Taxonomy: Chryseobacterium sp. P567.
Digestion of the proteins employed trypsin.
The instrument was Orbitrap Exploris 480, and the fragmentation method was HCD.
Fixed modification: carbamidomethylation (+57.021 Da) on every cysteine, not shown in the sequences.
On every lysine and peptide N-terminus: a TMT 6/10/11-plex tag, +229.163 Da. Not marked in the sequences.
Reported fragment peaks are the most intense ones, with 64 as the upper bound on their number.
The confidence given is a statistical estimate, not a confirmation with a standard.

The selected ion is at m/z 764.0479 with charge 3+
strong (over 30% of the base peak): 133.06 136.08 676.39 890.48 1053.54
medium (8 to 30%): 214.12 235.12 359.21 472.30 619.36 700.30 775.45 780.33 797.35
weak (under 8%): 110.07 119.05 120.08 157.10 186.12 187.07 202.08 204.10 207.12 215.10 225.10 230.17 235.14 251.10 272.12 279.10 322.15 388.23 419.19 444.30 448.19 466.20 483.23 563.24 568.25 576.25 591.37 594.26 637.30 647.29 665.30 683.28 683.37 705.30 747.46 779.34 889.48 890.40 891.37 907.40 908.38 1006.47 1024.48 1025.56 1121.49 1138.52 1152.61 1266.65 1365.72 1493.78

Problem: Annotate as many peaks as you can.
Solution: y1 (133.06); y2 (204.10); y4 (419.19); y6 (563.24); y7 (700.30); y8 (797.35); y10 (1024.48); y11 (1138.52); b1 (359.21); b2 (472.30); b3 (619.36); b4 (676.39); b5 (775.45); b6 (890.48); b7 (1053.54); b8 (1152.61); b9 (1266.65); b10 (1365.72); b11 (1493.78); y2-NH3 (187.07); y7-NH3 (683.28); y8-H2O (779.34); y8-NH3 (780.33); y9-H2O (907.40); y9-NH3 (908.38); y10-H2O (1006.47); y11-NH3 (1121.49); a2 (444.30); a3 (591.37); a5 (747.46); internal GV (157.10); internal VN-CO (186.12); internal PH-CO (207.12); internal VN (214.12); internal VD (215.10); internal HS (225.10); internal PH (235.12); internal DY-CO (251.10); internal GVD (272.12); internal DY (279.10); internal PHS (322.15); internal PHSGS (466.20); internal PHSGSQ (594.26); immonium H (110.07); immonium F (120.08); immonium Y (136.08); whole tag (230.17)

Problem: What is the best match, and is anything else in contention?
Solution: ELFGVDYVNVQPHSGSQAN
Est. probability: 99%

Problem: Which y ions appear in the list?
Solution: y1, y2, y4, y6, y7, y8, y10 and y11.

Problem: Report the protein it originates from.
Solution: Serine hydroxymethyltransferase (glyA, A0AAD0YTT6, Chryseobacterium indologenes), residues 73 to 91.